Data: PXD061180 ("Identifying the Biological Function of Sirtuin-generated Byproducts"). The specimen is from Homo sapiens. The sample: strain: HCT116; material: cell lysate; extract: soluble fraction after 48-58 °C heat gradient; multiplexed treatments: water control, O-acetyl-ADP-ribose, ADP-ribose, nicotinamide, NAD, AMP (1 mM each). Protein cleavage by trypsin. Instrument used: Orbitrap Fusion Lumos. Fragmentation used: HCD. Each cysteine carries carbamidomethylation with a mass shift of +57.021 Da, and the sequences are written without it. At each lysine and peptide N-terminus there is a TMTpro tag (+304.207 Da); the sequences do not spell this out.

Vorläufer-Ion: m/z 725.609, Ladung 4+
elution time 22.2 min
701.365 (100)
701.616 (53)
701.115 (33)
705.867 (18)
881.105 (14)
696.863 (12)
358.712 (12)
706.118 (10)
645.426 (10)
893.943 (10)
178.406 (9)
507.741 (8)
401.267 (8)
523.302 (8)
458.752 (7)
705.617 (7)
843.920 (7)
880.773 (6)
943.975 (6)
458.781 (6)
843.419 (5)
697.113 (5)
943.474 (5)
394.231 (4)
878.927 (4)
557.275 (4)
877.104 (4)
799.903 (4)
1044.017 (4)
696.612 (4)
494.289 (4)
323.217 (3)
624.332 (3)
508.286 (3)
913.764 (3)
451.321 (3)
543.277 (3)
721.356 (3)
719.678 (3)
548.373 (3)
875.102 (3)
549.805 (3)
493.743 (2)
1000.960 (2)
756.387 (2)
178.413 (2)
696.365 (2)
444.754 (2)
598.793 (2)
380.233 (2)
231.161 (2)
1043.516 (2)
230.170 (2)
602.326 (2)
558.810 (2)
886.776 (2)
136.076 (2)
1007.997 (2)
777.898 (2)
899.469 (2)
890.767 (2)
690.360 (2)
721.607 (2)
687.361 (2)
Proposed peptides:
1. RWS[Phospho]AEVTSSTYSDEDRPPK (confident, 98%)
Modifications: phosphorylation on S3
Chemical formula: C110[13C]14H194N29[15N]4O44P
Backbone bonds with an ion: 16 of 18
Source protein: ERBB receptor feedback inhibitor 1 (ERRFI1, Q9UJM3)
Protein's organism: Homo sapiens
Interpreted peaks:
701.365 (100) "precursor-H3PO4⁴⁺ iso1"
701.616 (53) "precursor-H3PO4⁴⁺ iso2"
701.115 (33) "precursor-H3PO4⁴⁺"
705.867 (18) "y9²⁺"
881.105 (14) "?"
696.863 (12) "y9-H2O²⁺"
358.712 (12) "b3-H3PO4²⁺"
706.118 (10) "?"
645.426 (10) "y3"
893.943 (10) "y13²⁺"
178.406 (9) "?"
507.741 (8) "b5²⁺"
401.267 (8) "y4²⁺"
523.302 (8) "y6²⁺"
458.752 (7) "b5-H3PO4²⁺"
705.617 (7) "?"
843.920 (7) "y12²⁺ iso1"
880.773 (6) "?"
943.975 (6) "y14²⁺ iso1"
458.781 (6) "y5²⁺"
843.419 (5) "y12²⁺"
697.113 (5) "?"
943.474 (5) "y14²⁺"
394.231 (4) "b4-H3PO4²⁺"
878.927 (4) "b13-H3PO4²⁺"
557.275 (4) "b6²⁺"
877.104 (4) "?"
799.903 (4) "y11²⁺"
1044.017 (4) "y16²⁺ iso1"
696.612 (4) "?"
494.289 (4) "?"
323.217 (3) "y3²⁺"
624.332 (3) "y8²⁺"
508.286 (3) "b6-H3PO4²⁺"
913.764 (3) "?"
451.321 (3) "y1"
543.277 (3) "?"
721.356 (3) "precursor-NH3⁴⁺"
719.678 (3) "?"
548.373 (3) "y2"
875.102 (3) "?"
549.805 (3) "?"
493.743 (2) "?"
1000.960 (2) "b15-H3PO4²⁺"
756.387 (2) "y10²⁺"
178.413 (2) "?"
696.365 (2) "b10-H3PO4²⁺"
444.754 (2) "?"
598.793 (2) "b7-H2O²⁺"
380.233 (2) "?"
231.161 (2) "b1²⁺"
1043.516 (2) "y16²⁺"
230.170 (2) "?"
602.326 (2) "b8-H3PO4²⁺"
558.810 (2) "b7-H3PO4²⁺"
886.776 (2) "?"
136.076 (2) "imm Y"
1007.997 (2) "y15²⁺"
777.898 (2) "b11-H3PO4²⁺"
899.469 (2) "?"
890.767 (2) "?"
690.360 (2) "?"
721.607 (2) "precursor-NH3⁴⁺ iso1"
687.361 (2) "?"